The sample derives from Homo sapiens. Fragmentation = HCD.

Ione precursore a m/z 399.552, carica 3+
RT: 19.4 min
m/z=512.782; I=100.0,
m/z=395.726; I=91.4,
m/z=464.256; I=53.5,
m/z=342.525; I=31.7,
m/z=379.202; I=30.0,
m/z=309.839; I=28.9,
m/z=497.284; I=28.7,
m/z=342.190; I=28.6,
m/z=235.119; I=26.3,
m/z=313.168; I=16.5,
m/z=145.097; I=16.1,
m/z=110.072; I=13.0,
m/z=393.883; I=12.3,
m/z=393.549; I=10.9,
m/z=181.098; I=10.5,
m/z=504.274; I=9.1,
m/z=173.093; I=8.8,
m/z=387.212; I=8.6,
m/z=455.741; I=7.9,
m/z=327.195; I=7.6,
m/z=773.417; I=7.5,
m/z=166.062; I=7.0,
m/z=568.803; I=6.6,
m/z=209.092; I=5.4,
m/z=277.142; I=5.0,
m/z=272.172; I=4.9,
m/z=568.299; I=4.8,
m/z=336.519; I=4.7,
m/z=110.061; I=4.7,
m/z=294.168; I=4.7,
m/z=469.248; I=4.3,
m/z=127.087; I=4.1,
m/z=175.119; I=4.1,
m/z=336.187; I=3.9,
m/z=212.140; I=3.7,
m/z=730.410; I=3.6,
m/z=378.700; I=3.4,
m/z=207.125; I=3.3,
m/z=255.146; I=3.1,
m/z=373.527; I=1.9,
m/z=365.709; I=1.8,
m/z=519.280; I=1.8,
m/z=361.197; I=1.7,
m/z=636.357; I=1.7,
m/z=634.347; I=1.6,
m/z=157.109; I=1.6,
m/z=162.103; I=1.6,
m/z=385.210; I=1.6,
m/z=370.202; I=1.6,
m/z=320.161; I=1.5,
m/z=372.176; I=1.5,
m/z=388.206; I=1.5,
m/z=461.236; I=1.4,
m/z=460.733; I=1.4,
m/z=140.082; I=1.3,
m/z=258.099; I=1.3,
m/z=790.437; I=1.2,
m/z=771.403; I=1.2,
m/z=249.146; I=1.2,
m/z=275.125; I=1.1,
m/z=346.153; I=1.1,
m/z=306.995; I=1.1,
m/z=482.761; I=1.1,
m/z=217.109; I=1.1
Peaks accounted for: 110.072 -> immonium H | 145.097 -> a2 | 157.109 -> y1-H2O | 173.093 -> b2 | 175.119 -> y1 | 207.125 -> int(PH-CO) | 235.119 -> int(PH) | 249.146 -> y4^2+ | 255.146 -> y2-NH3 | 272.172 -> y2 | 275.125 -> int(HH) | 294.168 -> int(HR) | 309.839 -> y7^3+ | 327.195 -> y5^2+ | 342.190 -> y8^3+ | 342.525 -> y8^3+ isotope | 372.176 -> int(PHH) | 387.212 -> y6-NH3^2+ | 393.549 -> prec-H2O^3+ | 393.883 -> prec-H2O^3+ isotope | 395.726 -> y6^2+ | 455.741 -> y7-NH3^2+ | 464.256 -> y7^2+ | 497.284 -> y4 | 504.274 -> y8-NH3^2+ | 512.782 -> y8^2+ | 519.280 -> int(HRPQ) | 636.357 -> y5-NH3 | 773.417 -> y6-NH3 | 790.437 -> y6
Leading candidate: ATPHHRPQPR [99%]
Modifications: none
Elemental formula: C51H81N21O13
Calculated monoisotopic mass: 1195.6323 Da
Cleavages seen: 7 of 9
From protein: Vascular endothelial growth factor B (VEGFB, P49765)
Location: 139-148
Taxon: Homo sapiens
Precursor neutral mass: 1195.634 Da